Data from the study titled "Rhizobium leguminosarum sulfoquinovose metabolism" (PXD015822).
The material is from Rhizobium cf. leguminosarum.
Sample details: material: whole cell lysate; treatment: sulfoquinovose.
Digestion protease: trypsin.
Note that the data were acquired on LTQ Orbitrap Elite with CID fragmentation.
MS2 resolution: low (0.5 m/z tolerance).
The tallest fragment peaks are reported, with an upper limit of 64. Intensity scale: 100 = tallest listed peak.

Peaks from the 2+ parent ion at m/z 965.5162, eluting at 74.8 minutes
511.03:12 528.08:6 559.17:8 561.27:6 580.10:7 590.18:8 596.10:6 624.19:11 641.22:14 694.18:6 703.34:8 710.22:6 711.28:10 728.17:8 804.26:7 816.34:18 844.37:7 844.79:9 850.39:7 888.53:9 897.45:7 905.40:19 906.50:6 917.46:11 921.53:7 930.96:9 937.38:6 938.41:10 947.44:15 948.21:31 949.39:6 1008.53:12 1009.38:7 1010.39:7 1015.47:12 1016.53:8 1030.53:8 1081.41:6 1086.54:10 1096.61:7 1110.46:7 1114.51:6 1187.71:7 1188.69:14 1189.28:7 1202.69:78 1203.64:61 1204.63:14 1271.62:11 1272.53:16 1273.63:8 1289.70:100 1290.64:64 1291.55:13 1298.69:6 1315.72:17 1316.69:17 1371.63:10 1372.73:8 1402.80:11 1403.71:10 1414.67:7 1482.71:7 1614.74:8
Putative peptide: IENGNISPSLTTLQSLSR, 90%
Formula: C81H140N24O30
Precursor mass error: +0.6 ppm
Share of listed intensity explained: 51%
Backbone bonds with an ion: 7 of 17
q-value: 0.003
Measured neutral mass: 1929.018 Da
Order not fixed by the main ion series: I1-E2, N3-N5, P8-L10, Q14-R18
Identified fragments:
y12+	1289.70
y11+	1202.69
y12+ isotope	1290.64
y11+ isotope	1203.64
y8+	905.40
b6+	641.22
b10-NH3+	1008.53
y12-H2O+	1271.62
b6-NH3+	624.19
y13+	1402.80
b7-NH3+	711.28
y13+ isotope	1403.71
y8-NH3+	888.53
y16++	844.79
y5+	590.18
y6+	703.34
b10-NH3+ isotope	1009.38
b7-H2O+	710.22
y8+ isotope	906.50